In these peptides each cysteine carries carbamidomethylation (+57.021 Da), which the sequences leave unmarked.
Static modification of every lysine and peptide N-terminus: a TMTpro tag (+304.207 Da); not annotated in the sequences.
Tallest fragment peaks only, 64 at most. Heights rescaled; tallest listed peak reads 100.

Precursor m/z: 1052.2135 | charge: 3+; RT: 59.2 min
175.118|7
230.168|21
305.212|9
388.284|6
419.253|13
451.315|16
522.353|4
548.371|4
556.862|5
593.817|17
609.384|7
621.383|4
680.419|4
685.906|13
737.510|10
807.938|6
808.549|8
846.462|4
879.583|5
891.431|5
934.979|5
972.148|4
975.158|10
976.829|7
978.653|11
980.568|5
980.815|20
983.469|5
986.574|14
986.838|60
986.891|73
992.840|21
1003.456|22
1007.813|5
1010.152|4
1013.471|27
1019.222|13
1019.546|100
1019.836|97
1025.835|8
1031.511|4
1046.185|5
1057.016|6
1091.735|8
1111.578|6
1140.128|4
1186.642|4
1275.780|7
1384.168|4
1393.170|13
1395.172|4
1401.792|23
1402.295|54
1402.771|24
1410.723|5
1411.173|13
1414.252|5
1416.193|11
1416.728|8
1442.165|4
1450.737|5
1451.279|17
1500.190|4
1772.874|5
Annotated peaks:
m/z 1019.546: precursor-H3PO4^3+
m/z 451.315: y1
m/z 685.906: y7^2+
m/z 978.653: b4
m/z 737.510: b1
m/z 305.212: cleaved tag
m/z 808.549: b2
m/z 1091.735: b5
m/z 609.384: y3
m/z 1275.780: b7-H3PO4
m/z 807.938: y9^2+
m/z 556.862: y5^2+
m/z 879.583: b3
m/z 983.469: y12-H3PO4^2+
m/z 891.431: y10^2+
m/z 680.419: y4
m/z 621.383: y6^2+
m/z 522.353: y2
Possible identities:
- KAAVLS[Phospho]DS[Phospho]EDEEKASAK (prob. 0.99)
Modified residues: phosphorylation on S6 and phosphorylation on S8
Calculated monoisotopic mass: 3153.6354 Da
Precursor error: -5.3 ppm
Share of listed intensity explained: 25%
Bond coverage: 14 of 16
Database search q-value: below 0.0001
From protein: Protein IWS1 homolog (IWS1, Q96ST2)

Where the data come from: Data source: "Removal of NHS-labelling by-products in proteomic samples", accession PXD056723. Species listed for the study: Homo sapiens and Bos taurus. The sample: strain: Expi293; material: cell line tryptic peptides; treatment: pooled quench conditions; extract: phosphopeptide enriched (Zr IMAC); pooled channels: Tris, hydroxylamine, methylamine quench. The enzyme used for digestion was trypsin. The fragmentation method was HCD, and the measurements were made on Orbitrap Ascend.